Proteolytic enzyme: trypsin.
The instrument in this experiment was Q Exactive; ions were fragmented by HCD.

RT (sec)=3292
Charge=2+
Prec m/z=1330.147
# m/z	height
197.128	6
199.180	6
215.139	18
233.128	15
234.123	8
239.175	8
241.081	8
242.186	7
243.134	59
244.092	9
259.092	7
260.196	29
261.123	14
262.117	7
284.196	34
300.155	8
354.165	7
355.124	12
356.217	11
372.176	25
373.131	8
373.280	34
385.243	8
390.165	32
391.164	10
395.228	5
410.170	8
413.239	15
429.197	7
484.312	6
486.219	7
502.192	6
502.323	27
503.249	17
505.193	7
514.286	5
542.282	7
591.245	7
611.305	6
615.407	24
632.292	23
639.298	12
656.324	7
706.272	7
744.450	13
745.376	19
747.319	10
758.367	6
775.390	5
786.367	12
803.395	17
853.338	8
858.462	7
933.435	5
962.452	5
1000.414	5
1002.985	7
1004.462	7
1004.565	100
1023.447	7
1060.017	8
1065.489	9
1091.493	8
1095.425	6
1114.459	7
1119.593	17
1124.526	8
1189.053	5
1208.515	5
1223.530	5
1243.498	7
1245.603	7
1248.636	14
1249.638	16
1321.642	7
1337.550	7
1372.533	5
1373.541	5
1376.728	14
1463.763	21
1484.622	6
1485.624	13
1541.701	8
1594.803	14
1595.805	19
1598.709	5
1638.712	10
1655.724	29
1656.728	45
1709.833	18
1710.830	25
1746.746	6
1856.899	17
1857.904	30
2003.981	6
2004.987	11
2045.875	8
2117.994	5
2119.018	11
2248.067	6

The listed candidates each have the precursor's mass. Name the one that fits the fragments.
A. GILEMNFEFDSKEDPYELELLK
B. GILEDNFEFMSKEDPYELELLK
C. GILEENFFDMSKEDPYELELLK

Candidate C. b and y ions matched in the spectrum: 13 for A, 15 for B and 22 for C.

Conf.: almost certain, 99%
Annotation: y8 = 1004.57, int. LE = 243.13, b14+i = 1656.73, y3 = 373.28, b3 = 284.20, int. PYE = 390.17, y15+i = 1857.90, y2 = 260.20, b14 = 1655.72, y4 = 502.32, y14+i = 1710.83, int. LEE = 372.18, y5 = 615.41, int. PYELE = 632.29, y12 = 1463.76, y13+i = 1595.81, int. PYELEL = 745.38, int. LE-CO = 215.14, y14 = 1709.83, b7 = 803.40, int. PYEL = 503.25, y9 = 1119.59, y15 = 1856.90, y10+i = 1249.64, int. PY-CO = 233.13, b4 = 413.24, y13 = 1594.80, int. PY = 261.12, y10 = 1248.64, y11 = 1376.73, y6 = 744.45, b6-NH3 = 639.30, b7-NH3 = 786.37, y16+i = 2004.99, int. ILE = 356.22, b14-NH3 = 1638.71, int. ENF = 391.16, int. EN = 244.09, b9 = 1065.49, int. NF-CO = 234.12, int. EE-H2O = 241.08, int. FFD = 410.17, a4 = 385.24, parent-NH3^2 = 1321.64, int. EE = 259.09, b5 = 542.28, b6 = 656.32, int. LEEN = 486.22, y2-H2O = 242.19, int. NF = 262.12, int. EDPY = 505.19, int. LEE-H2O = 354.17, y16 = 2003.98, y4-H2O = 484.31, a5 = 514.29, b4-H2O = 395.23, y17 = 2117.99, b8-NH3 = 933.44